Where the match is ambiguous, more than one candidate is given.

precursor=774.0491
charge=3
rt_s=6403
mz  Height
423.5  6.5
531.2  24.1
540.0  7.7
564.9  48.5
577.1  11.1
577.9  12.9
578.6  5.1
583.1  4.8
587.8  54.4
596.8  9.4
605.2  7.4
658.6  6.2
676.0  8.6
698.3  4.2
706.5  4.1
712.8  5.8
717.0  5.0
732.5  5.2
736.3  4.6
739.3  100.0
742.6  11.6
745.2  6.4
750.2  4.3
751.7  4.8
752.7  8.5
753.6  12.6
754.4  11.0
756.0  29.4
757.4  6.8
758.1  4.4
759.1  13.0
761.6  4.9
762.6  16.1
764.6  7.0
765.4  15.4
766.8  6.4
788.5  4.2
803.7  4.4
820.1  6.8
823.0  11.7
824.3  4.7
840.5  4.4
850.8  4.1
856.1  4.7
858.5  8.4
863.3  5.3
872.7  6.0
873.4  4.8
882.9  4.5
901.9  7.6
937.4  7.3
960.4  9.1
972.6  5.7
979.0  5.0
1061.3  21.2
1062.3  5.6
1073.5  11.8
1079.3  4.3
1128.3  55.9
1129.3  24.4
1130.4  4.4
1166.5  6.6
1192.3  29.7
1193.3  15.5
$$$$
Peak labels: [(605.2, "y_5"), (676.0, "y_6 +A"), (960.4, "y_9 +GQV"), (1128.3, "y_11 +PA"), (564.9, "y_11 2+"), (750.2, "b_5"), (863.3, "b_6 +L"), (1079.3, "b_8 +ES"), (1192.3, "b_9 +I"), (596.8, "b_9 2+"), (823.0, "b_14 2+"), (858.5, "b_15 2+ +A"), (901.9, "b_16 2+ +S"), (1073.5, "b_19 2+ +DDL"), (1061.3, "b_8-H2O"), (1062.3, "b_8-H2O iso1"), (1129.3, "y_11 iso1"), (1193.3, "b_9 iso1")]
Putative IDs:
* [TMT6plex]-AC[Carbamidomethyl]SDSLESIPAGQVASDDLR (90%)
Modified residues: a TMT 6/10/11-plex tag on the N-terminus and carbamidomethylation on C2 | Error: +1.7 ppm | Share of listed intensity explained: 37% | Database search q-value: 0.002 | Protein's organism: Mus musculus | Order not fixed by the main ion series: A1-S5, E7-S8, P10-A11, G12-V14, D17-L19

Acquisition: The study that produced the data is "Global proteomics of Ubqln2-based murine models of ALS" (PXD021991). Organisms in this study: Homo sapiens and Mus musculus. Sample conditions: material: hippocampus; tmt channels: Ubqln2 knockout and wild type littermates mixed; method: TMT10-plex SPS-MS3, Orbitrap Fusion; fraction: 6. Enzyme used for proteolysis: trypsin. Frag. method: CID. Fragment m/z values are accurate only to about 0.5.